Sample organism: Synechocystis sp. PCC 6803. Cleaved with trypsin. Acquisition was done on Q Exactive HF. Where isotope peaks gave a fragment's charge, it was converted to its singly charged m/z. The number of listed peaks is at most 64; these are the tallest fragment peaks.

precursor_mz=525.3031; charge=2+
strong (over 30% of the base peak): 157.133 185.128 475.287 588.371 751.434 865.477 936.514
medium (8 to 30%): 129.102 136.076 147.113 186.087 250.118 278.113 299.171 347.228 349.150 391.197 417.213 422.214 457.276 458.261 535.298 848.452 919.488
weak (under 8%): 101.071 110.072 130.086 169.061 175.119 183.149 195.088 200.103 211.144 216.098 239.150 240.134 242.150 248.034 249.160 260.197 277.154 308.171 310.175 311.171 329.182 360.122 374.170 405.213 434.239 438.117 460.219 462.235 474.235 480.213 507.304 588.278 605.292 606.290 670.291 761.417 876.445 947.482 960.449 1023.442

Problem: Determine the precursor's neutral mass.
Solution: 1048.592 Da, obtained as 2 × (m/z − 1.00728).

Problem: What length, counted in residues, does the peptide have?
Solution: Length: 9 residues.

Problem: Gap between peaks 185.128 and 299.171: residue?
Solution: The match is asparagine (N): gap 114.043, residue mass 114.043.

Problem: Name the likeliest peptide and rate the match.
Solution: IANYIQSLK, 99%

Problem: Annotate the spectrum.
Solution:
- y1, 147.113
- y2, 260.197
- y3, 347.228
- y4, 475.287
- y5, 588.371
- y6, 751.434
- y7, 865.477
- y8, 936.514
- b2, 185.128
- b3, 299.171
- b4, 462.235
- y1-H2O, 129.102
- y1-NH3, 130.086
- y4-H2O, 457.276
- y4-NH3, 458.261
- y7-NH3, 848.452
- y8-NH3, 919.488
- a2, 157.133
- a4, 434.239
- internal AN, 186.087
- internal QS, 216.098
- internal IQ, 242.150
- internal YI-CO, 249.160
- internal NY-CO, 250.118
- internal YI, 277.154
- internal NY, 278.113
- internal IQS-H2O, 311.171
- internal IQS, 329.182
- internal ANY, 349.150
- internal NYI, 391.197
- internal YIQ, 405.213
- imm(Q), 101.071
- imm(Y), 136.076

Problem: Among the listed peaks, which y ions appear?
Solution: y1, y2, y3, y4, y5, y6, y7 and y8.

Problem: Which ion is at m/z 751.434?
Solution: The annotation at m/z 751.434 is y6, which stands for the last 6 residues (YIQSLK), charge 1+.